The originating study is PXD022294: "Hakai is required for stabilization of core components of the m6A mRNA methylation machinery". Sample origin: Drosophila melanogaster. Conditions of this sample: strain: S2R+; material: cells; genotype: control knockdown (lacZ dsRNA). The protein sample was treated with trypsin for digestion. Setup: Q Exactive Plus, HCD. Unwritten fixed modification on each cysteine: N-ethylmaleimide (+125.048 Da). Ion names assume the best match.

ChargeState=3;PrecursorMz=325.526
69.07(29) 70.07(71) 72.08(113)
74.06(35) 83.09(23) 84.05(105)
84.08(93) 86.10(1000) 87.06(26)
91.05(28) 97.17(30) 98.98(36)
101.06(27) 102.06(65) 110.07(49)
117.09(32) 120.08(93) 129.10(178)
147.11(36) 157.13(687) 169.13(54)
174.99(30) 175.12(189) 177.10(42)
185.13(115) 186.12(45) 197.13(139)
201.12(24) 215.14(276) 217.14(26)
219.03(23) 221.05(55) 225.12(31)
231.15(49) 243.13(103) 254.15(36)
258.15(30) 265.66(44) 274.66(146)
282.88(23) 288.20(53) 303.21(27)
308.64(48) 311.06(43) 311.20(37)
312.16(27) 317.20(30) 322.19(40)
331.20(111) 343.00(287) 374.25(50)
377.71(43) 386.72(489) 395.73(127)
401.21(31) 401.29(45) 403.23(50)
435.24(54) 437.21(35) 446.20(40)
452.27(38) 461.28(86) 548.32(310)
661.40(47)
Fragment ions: imm. L/I at 86.10 | a2 at 157.13 | y7-H2O++ at 386.72 | y5 at 548.32 | internal IE-CO at 215.14 | y1 at 175.12 | y5++ at 274.66 | y7++ at 395.73 | b2 at 185.13 | y6++ at 331.20 | imm. E-H2O at 84.05 | internal IE at 243.13 | imm. K-NH3 at 84.08 | y4 at 461.28 | imm. E at 102.06 | y3 at 374.25 | y4++ at 231.15 | y6 at 661.40 | y5-H2O++ at 265.66 | y8++ at 452.27 | internal IE-H2O at 225.12 | y2 at 303.21 | internal LS at 201.12
Ranked matches:
1) AIELSSAKR - almost certain
PTMs: none; Formula: C41H75N13O14; Bonds covered: 8 of 8; Neutral mass: 973.556 Da; Order taken from the database: none